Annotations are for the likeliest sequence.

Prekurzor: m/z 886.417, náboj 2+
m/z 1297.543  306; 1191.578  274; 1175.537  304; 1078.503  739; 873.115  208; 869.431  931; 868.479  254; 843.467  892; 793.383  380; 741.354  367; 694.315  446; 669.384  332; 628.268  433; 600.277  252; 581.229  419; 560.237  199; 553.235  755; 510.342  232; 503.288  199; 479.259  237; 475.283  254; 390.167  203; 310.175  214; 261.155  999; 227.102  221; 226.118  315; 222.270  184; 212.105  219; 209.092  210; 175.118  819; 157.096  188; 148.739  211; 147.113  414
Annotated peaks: {"y1": 147.113, "y2": 261.155, "y4": 475.283, "HLVE internal": 479.259, "a5": 553.235, "b5": 581.229, "b6": 694.315, "b7": 793.383, "y9": 1078.503, "y10": 1191.578, "b11": 1297.543}
Top candidate: AEDQHLVEMEDTLNK
Match confidence: very likely
Calculated mass: 1770.8094 Da; Cleavages seen: 6 of 14; Taxon: Homo sapiens

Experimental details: The sample was obtained from Homo sapiens. The study asks how loss of the E3 ubiquitin ligase TRAF7, mutated in meningioma, rewires the proteome of primary meningeal cells. These shotgun proteome runs likely compare TRAF7 knockdown (shTRAF7) with GFP control knockdown (shGFP), in triplicate. Sample details: material: primary meningeal cells; extract: tryptic digest, total proteome. Digestion of the proteins employed trypsin. Instrument = Q Exactive HF.